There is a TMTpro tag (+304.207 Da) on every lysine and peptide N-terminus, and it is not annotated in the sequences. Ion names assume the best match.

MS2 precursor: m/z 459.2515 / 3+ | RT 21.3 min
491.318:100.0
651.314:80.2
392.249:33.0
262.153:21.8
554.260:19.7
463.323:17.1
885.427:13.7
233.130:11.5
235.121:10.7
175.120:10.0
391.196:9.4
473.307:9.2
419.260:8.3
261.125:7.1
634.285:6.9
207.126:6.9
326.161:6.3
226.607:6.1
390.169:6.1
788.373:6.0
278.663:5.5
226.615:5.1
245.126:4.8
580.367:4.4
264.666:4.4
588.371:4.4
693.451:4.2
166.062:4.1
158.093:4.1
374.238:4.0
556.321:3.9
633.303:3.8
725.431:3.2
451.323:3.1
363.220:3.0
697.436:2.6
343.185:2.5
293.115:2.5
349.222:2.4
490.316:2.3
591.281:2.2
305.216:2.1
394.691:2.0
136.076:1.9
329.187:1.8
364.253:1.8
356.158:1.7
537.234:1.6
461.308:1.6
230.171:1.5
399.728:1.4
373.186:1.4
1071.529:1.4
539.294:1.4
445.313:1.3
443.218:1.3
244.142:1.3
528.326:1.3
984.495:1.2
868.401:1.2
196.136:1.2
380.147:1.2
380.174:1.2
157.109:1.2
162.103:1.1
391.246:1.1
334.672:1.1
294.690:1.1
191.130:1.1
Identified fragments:
175.120 y1+ +R
262.153 y2+ +S
391.196 y3+ +E
554.260 y4+ +Y
651.314 y5+ +P
326.161 y5++
788.373 y6+ +H
394.691 y6++
885.427 y7+ +P
443.218 y7++
984.495 y8+ +V
392.249 b1+ +S
491.318 b2+ +V
588.371 b3+ +P
725.431 b4+ +H
363.220 b4++
157.109 y1-H2O+
158.093 y1-NH3+
244.142 y2-H2O+
245.126 y2-NH3+
373.186 y3-H2O+
537.234 y4-NH3+
633.303 y5-H2O+
634.285 y5-NH3+
868.401 y7-NH3+
473.307 b2-H2O+
364.253 a1+
463.323 a2+
697.436 a4+
207.126 int PH-CO
233.130 int PY-CO
235.121 int PH
261.125 int PY
293.115 int YE
380.147 int YES
390.169 int PYE
136.076 Imm-Y
305.216 intact tag
Best hit: SVPHPYESR [confident]
Formula: C55[13C]7H95N15[15N]2O18; Mass error: +8.0 ppm; Explained intensity: 83%; Cleavages seen: 8 of 8; Species: Mus musculus; Precursor neutral mass: 1374.733 Da; Order taken from the database: none

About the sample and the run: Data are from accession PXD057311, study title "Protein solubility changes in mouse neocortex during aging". Taxon: Mus musculus. Conditions of this sample: run type: fraction series; material: neocortex; fraction: basic pH fraction 54. Peptides were produced with trypsin as the protease. Data were collected with HCD fragmentation on Orbitrap Exploris 480.